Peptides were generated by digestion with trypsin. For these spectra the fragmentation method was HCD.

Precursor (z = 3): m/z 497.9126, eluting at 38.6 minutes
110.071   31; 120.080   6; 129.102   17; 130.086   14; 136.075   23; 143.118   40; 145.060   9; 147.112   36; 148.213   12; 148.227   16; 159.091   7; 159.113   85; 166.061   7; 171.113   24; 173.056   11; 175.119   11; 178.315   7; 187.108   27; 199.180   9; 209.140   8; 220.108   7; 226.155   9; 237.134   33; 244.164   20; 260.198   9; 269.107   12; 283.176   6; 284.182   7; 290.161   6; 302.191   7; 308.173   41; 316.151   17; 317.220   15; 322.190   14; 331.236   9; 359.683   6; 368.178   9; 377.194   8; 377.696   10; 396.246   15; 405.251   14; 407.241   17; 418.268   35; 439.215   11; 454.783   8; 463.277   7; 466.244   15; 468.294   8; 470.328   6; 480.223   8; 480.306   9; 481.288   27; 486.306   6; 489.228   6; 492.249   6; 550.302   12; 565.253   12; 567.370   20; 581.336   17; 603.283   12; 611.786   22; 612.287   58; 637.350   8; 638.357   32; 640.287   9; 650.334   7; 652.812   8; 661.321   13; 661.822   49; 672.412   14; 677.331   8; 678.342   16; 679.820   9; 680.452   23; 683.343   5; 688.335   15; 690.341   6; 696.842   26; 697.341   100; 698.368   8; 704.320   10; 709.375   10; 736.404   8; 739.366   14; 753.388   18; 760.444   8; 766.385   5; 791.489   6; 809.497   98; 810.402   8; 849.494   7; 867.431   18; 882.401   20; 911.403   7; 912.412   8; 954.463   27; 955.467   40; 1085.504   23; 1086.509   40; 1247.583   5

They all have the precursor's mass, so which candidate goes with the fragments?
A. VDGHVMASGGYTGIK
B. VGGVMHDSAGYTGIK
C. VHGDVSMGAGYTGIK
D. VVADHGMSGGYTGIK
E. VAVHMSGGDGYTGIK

Option E, VAVHMSGGDGYTGIK.

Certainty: 99%
Interpreted peaks: 110.07 -> Imm-H, 129.10 -> y1-H2O, 130.09 -> y1-NH3, 136.08 -> Imm-Y, 143.12 -> a2, 147.11 -> y1, 159.11 -> y3 2+, 171.11 -> b2, 260.20 -> y2, 308.17 -> internal AVH, 317.22 -> y3, 368.18 -> internal VHM, 377.19 -> y7 2+, 407.24 -> b4, 418.27 -> y4, 439.22 -> internal AVHM, 492.25 -> prec-NH3 3+, 581.34 -> y5, 611.79 -> y12 2+, 638.36 -> y6, 652.81 -> y13-NH3 2+, 661.32 -> y13 2+, 688.34 -> y14-NH3 2+, 696.84 -> y14 2+, 739.37 -> b8, 753.39 -> y7, 810.40 -> y8, 867.43 -> y9, 911.40 -> b10, 912.41 -> b10 isotope, 954.46 -> y10, 1085.50 -> y11